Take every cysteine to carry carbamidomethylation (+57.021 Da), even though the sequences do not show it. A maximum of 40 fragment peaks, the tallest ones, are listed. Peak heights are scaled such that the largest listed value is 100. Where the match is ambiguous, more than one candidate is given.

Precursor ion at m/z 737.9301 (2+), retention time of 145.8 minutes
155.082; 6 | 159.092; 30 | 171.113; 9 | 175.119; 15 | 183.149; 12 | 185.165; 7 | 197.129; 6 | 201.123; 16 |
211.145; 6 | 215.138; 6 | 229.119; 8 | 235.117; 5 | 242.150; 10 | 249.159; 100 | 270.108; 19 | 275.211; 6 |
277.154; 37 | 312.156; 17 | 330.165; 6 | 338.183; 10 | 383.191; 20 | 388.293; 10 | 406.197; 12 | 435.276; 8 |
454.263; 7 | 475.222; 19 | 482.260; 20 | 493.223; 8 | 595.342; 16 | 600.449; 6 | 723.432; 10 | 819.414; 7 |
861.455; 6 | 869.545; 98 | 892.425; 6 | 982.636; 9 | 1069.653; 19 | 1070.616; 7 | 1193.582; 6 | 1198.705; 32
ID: YIESLPGDLVLKK 99%
Modified residues: none
Monoisotopic mass: 1473.8443 Da
Precursor neutral mass: 1473.846 Da
Specificity: one end was not made by the enzyme
Peak identities: 275.211 -> y2; 388.293 -> y3; 600.449 -> y5; 869.545 -> y8; 435.276 -> y8²⁺; 982.636 -> y9; 1069.653 -> y10; 1198.705 -> y11; 277.154 -> b2; 406.197 -> b3; 493.223 -> b4; 475.222 -> b4-H2O; 249.159 -> a2; 155.082 -> internal PG; 183.149 -> internal LP-CO; 201.123 -> internal SL; 211.145 -> internal LP; 229.119 -> internal DL; 270.108 -> internal PGD; 312.156 -> internal IES-H2O; 330.165 -> internal IES; 383.191 -> internal LPGD; 482.260 -> internal PGDLV; 595.342 -> internal PGDLVL

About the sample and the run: The biological material was derived from Cupriavidus metallidurans CH34. The sample: medium: Tris-buffered mineral salt medium with sodium gluconate. Digested with trypsin. The fragmentation method was HCD, and the measurements were made on Orbitrap Exploris 480.